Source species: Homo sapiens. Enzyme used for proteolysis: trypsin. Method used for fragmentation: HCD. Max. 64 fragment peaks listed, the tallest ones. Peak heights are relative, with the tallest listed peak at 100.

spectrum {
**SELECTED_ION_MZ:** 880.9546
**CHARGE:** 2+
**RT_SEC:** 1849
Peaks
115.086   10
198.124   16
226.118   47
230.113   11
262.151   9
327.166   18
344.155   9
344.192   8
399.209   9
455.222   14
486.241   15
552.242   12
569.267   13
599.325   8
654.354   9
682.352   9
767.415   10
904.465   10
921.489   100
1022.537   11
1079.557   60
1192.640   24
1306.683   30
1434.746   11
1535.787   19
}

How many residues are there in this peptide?
It has 17 residues.

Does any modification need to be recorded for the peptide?
None to report.

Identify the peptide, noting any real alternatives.
1. PQTQNLGTPGPALSHSR (very high, 99%)

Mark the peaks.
{"198.124": "a2", "226.118": "b2", "230.113": "internal QT", "262.151": "y2", "327.166": "b3", "344.155": "internal TQN", "399.209": "y3", "455.222": "b4", "486.241": "y4", "552.242": "b5-NH3", "569.267": "b5", "599.325": "y5", "654.354": "a6", "682.352": "b6", "767.415": "y7", "904.465": "y9-NH3", "921.489": "y9", "1022.537": "y10", "1079.557": "y11", "1192.640": "y12", "1306.683": "y13", "1434.746": "y14", "1535.787": "y15"}

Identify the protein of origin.
Vinexin (SORBS3, O60504), residues 578 to 594.

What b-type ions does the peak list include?
b2, b3, b4, b5 and b6.

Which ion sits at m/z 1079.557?
The ion at m/z 1079.557 is y11, corresponding to the last 11 residues (GTPGPALSHSR), charge 1+.